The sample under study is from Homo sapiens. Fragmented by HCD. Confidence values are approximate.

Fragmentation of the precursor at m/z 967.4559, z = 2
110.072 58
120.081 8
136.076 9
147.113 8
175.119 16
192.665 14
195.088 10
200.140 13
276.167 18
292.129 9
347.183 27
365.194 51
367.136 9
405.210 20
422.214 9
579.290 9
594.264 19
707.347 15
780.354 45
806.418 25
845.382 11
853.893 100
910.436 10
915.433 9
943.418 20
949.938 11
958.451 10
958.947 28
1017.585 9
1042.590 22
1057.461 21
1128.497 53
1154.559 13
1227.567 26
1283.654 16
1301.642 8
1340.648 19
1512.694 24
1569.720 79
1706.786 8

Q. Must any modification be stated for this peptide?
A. No modification to report.

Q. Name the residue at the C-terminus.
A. That is arginine (R).

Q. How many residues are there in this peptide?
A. 17 residues long.

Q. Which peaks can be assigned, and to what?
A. y15²⁺ 853.893 | y14 1569.720 | imm(H) 110.072 | y9 1128.497 | b3 365.194 | y6 780.354 | p-NH3²⁺ 958.947 | b3-H2O 347.183 | y10 1227.567 | b8 806.418 | y13 1512.694 | y8 1057.461 | y3 405.210 | y7 943.418 | b6 594.264 | y11 1340.648 | y2 276.167 | y1 175.119 | b7 707.347 | a2 200.140 | b11 1154.559 | y15-NH3²⁺ 845.382 | int(HG) 195.088 | y16²⁺ 910.436 | p-H2O²⁺ 958.451 | b4 422.214 | int(HGGD) 367.136 | imm(Y) 136.076 | y15 1706.786

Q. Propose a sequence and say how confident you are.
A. NLHGGDLVANYPYDETR (99%)